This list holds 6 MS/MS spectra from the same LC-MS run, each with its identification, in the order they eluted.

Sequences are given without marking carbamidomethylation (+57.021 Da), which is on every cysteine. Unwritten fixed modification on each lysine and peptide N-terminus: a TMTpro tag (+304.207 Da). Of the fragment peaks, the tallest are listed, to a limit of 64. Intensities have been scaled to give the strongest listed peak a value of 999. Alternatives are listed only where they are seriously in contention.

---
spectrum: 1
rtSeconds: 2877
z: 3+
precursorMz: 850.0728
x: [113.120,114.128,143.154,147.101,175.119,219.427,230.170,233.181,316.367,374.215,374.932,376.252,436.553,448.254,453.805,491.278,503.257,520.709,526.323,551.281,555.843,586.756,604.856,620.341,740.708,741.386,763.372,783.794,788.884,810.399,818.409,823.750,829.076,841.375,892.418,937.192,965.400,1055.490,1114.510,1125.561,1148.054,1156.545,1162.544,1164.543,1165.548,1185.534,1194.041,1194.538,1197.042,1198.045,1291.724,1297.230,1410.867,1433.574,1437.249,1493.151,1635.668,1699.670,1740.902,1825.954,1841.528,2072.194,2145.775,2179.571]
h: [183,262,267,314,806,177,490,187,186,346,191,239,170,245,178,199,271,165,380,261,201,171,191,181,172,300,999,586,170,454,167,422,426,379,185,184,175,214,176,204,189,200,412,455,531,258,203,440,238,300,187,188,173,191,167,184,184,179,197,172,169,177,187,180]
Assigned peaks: 175.12: y(1) | 374.22: y(3) | 376.25: b(1) | 503.26: y(4) | 526.32: b(5)^2 | 763.37: y(6) | 892.42: y(7) | 1114.51: b(15)-H2O^2 | 1433.57: y(12)-CH4SO
Match: AGKGESAGY(+79.97)M(+15.99)EPYEAQR
ID confidence: highly likely, 85%
PTMs: phosphorylation on Y9 and oxidation on M10
Precursor mass error: +0.1 ppm
Explained intensity: 21%
Backbone bonds with an ion: 7 of 16
Neutral mass: 2547.197 Da
Stretches of unproven order: G2-E5, S6-M10, P12-Y13, A15-Q16

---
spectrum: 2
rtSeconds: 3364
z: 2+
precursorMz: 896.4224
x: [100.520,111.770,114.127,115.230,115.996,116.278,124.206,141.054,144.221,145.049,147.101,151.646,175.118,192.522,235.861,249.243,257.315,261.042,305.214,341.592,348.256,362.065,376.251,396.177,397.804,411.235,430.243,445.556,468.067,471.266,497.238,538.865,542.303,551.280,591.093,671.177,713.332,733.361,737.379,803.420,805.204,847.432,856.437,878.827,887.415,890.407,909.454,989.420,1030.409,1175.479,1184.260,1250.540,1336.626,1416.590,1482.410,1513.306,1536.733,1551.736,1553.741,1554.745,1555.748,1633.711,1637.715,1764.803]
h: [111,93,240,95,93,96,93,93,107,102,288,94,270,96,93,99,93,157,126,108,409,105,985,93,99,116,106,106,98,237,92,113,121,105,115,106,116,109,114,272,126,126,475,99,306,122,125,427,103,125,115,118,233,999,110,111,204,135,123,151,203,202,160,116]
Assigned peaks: 175.12: y(1) | 305.21: intact tag | 348.26: a(1) | 376.25: b(1) | 471.27: y(5) | 542.30: y(6) | 803.42: b(6) | 847.43: precursor-H3PO4^2 | 887.42: precursor-H2O^2 | 989.42: y(9) | 1175.48: y(11) | 1250.54: b(9) | 1416.59: y(14)
Match: APGSADY(+79.97)GFAPAAGR
ID confidence: highly likely, 90%
PTMs: phosphorylation on Y7
Precursor mass error: -0.6 ppm
Explained intensity: 40%
Backbone bonds with an ion: 6 of 14
Neutral mass: 1790.830 Da
Stretches of unproven order: P2-S4, A5-D6, Y7-F9, P11-G14

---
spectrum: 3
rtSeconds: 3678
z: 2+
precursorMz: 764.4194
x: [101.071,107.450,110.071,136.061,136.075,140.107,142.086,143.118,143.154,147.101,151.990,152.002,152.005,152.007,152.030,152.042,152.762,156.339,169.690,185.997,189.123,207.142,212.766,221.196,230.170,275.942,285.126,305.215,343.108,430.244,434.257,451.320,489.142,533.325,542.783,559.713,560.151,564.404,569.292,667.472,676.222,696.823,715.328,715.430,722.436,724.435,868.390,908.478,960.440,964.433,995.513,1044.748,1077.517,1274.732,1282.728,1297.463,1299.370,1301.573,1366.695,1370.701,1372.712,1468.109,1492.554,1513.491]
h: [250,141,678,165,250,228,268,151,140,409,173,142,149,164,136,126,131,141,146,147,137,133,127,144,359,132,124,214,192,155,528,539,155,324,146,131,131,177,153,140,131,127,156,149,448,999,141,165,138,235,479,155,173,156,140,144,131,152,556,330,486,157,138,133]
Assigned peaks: 136.08: immonium Y | 305.22: intact tag | 434.26: b(1) | 451.32: y(1) | 533.33: b(2) | 564.40: y(2) | 715.43: precursor-H3PO4^2 | 908.48: y(4) | 964.43: b(5) | 995.51: y(5) | 1077.52: b(6)
Match: EVSTY(+79.97)IK
ID confidence: almost certain, 98%
PTMs: phosphorylation on Y5
Precursor mass error: -0.0 ppm
Explained intensity: 23%
Backbone bonds with an ion: 5 of 6
Neutral mass: 1526.824 Da
Stretches of unproven order: T4-Y5

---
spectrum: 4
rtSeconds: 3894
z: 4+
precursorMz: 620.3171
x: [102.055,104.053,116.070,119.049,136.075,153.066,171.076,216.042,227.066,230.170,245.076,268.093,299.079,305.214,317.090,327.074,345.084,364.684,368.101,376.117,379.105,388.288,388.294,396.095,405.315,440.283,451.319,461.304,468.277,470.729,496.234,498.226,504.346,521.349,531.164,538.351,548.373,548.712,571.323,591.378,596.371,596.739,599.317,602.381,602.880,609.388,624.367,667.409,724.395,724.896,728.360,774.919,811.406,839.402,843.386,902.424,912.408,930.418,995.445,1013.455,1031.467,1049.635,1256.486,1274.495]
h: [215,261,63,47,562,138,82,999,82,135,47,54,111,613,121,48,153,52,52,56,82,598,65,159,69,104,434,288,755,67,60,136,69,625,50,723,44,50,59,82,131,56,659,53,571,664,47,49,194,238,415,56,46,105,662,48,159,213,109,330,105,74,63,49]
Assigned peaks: 102.06: immonium E | 104.05: immonium M | 136.08: immonium Y | 216.04: immonium Y(ph) | 227.07: internal ED-H2O | 245.08: internal ED | 305.21: intact tag | 317.09: internal TY(+79.97)-CO | 327.07: internal TY(+79.97)-H2O | 345.08: internal TY(+79.97) | 376.12: internal MED | 440.28: a(1) | 451.32: y(1) | 468.28: b(1) | 504.35: internal KA | 521.35: y(4)^2 | 538.35: y(2) | 571.32: a(2) | 591.38: y(3)-H2O | 596.37: internal YK | 599.32: b(2) | 602.88: y(5)^2 | 609.39: y(3) | 667.41: internal YKA | 724.40: y(6)^2 | 724.90: y(6)^2+i | 728.36: b(3) | 774.92: y(7)^2 | 839.40: internal Y(+79.97)YK | 843.39: b(4) | 902.42: a(5) | 912.41: b(5)-H2O | 930.42: b(5) | 1013.46: b(6)-H2O | 1031.47: b(6) | 1256.49: b(7)-H2O | 1274.50: b(7)
Match: YMEDSTY(+79.97)YKASK
ID confidence: almost certain, 98%
PTMs: phosphorylation on Y7
Precursor mass error: +0.9 ppm
Explained intensity: 79%
Backbone bonds with an ion: 11 of 11
Neutral mass: 2477.239 Da
Stretches of unproven order: none

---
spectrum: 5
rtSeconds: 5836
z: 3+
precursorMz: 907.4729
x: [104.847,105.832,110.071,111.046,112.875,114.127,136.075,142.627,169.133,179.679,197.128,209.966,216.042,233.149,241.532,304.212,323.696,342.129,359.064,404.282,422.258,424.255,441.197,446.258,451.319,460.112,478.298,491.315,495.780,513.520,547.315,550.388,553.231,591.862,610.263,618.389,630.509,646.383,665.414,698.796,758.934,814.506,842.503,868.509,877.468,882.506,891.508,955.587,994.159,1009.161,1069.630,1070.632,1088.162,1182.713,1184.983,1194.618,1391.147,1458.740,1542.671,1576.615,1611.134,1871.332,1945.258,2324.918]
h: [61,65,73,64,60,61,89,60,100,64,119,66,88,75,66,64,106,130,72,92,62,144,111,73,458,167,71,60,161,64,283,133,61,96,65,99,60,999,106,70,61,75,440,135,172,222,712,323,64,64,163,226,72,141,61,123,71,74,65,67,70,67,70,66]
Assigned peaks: 136.08: immonium Y | 169.13: internal VP-CO | 197.13: internal VP | 216.04: immonium Y(ph) | 342.13: internal PED | 359.06: internal Y(+79.97)D | 424.26: internal PVIN | 441.20: internal PEDV | 446.26: y(5)^2 | 451.32: y(1) | 460.11: internal TY(+79.97)D | 547.32: b(2) | 550.39: y(2) | 618.39: a(3) | 646.38: b(3) | 665.41: y(3) | 814.51: a(5) | 842.50: b(5) | 891.51: y(5) | 955.59: b(6) | 1069.63: b(7) | 1182.71: b(8) | 1194.62: y(8)
Match: QNVPVINITY(+79.97)DSTPEDVK
ID confidence: highly likely, 90%
Also possible: QNVPVINIT(+79.97)YDSTPEDVK [less likely, 10%]
The doubt is over which residue is modified.
PTMs: phosphorylation on Y10
Precursor mass error: +0.1 ppm
Explained intensity: 60%
Backbone bonds with an ion: 11 of 17
Neutral mass: 2719.397 Da
Stretches of unproven order: Q1-N2, P4-V5, T9-Y10, D11-T13, P14-E15

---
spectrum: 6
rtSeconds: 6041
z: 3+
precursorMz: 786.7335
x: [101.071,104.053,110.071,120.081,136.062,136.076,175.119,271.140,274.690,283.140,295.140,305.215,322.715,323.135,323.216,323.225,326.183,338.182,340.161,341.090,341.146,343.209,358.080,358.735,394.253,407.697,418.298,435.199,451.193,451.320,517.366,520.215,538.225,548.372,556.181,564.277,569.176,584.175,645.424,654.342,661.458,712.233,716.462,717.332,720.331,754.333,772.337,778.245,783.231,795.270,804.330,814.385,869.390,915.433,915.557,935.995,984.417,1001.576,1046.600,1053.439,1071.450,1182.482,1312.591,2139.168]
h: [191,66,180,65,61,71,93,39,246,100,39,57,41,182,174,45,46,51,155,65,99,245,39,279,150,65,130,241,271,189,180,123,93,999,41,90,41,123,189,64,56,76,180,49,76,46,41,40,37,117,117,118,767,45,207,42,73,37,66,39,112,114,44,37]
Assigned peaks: 101.07: immonium Q | 104.05: immonium M | 136.08: immonium Y | 175.12: y(1) | 271.14: internal QAA | 305.22: intact tag | 326.18: y(3)-NH3 | 343.21: y(3) | 418.30: b(1) | 435.20: y(7)^2 | 517.37: b(2) | 645.42: b(3) | 716.46: b(4) | 754.33: y(6)-H2O | 772.34: y(6) | 869.39: y(7) | 915.56: b(6) | 984.42: y(8) | 1046.60: b(7) | 1053.44: y(9)-H2O | 1071.45: y(9) | 1182.48: y(10)-NH3 | 1312.59: y(11)
Match: LVQAAQMLQSDPY(+79.97)SVPAR
ID confidence: almost certain, 99%
PTMs: phosphorylation on Y13
Precursor mass error: +0.5 ppm
Explained intensity: 40%
Backbone bonds with an ion: 12 of 17
Neutral mass: 2357.179 Da
Stretches of unproven order: A5-Q6, L8-Q9, Y13-V15, P16-A17

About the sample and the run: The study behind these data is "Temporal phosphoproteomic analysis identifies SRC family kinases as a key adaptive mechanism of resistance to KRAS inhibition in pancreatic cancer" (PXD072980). Species sampled: Homo sapiens. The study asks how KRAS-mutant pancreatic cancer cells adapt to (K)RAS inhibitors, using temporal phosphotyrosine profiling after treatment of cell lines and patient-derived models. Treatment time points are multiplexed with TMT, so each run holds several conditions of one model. The sample: strain: SU.86.86; material: pancreatic cancer cells. The sample was digested using trypsin. Mass spectrometer: Orbitrap Exploris 480. Fragmentation method: HCD.